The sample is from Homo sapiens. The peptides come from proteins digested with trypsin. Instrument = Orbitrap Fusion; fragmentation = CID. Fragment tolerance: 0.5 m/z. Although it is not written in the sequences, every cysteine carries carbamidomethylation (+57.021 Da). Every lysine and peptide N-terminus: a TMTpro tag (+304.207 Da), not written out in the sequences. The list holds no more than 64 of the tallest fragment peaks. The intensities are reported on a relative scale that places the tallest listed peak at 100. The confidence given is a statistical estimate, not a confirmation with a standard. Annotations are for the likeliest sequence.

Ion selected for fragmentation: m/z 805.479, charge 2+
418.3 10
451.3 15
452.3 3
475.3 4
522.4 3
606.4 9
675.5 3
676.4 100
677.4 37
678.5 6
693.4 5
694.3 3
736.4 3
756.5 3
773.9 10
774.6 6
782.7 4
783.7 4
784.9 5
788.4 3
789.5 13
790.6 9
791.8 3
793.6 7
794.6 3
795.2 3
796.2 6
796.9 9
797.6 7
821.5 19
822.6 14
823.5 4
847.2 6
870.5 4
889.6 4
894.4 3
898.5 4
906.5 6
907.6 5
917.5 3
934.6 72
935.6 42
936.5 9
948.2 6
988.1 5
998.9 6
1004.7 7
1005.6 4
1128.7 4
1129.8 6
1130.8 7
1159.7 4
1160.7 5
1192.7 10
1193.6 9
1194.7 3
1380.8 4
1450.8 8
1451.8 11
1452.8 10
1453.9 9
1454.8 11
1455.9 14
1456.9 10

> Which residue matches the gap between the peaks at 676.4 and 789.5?
A gap of 113.1 fits leucine or isoleucine (L/I), residue mass 113.1.

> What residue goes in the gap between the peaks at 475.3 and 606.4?
That is a gap of 131.1, so it matches methionine (M) (residue mass 131.0).

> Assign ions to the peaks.
b1 418.3
y1 451.3
y1 M+1 452.3
b2 475.3
b3 606.4
b4-18 675.5
y3 676.4
y3 M+1 677.4
b4 693.4
b4 M+1 694.3
y4 789.5
b5 821.5
a6 906.5
b6 934.6
b6 M+1 935.6
y6 1004.7
y6 M+1 1005.6
b8 1159.7
y8 1192.7
y8 M+1 1193.6

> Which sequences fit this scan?
LGMSQIPQK
Confidence: 0.99
Also possible: nothing close